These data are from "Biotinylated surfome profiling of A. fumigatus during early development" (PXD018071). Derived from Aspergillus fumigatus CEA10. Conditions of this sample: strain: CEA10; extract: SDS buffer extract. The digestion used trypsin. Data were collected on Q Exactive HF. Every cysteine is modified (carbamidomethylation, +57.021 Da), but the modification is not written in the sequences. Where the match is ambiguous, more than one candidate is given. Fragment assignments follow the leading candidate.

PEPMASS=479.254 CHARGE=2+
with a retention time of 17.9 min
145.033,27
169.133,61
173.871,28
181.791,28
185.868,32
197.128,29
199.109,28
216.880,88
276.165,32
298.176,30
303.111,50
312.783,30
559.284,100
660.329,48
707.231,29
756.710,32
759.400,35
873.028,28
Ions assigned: y2 +TR 276.165, y5 +PGE 559.284, y6 +T 660.329, y7 +V 759.400, b2 +TP 199.109, b3 +V 298.176
Likeliest peptide: TPVTPGETR
Estimated confidence: secure
PTMs: none | Calculated monoisotopic mass: 956.4927 Da | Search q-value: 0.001 | From protein: Eisosome core component (PIL1, A0A229XT98) | Precursor neutral mass: 956.493 Da | Termini: one end was not made by the enzyme | Order not fixed by the main ion series: T1-P2, P5-E7, T8-R9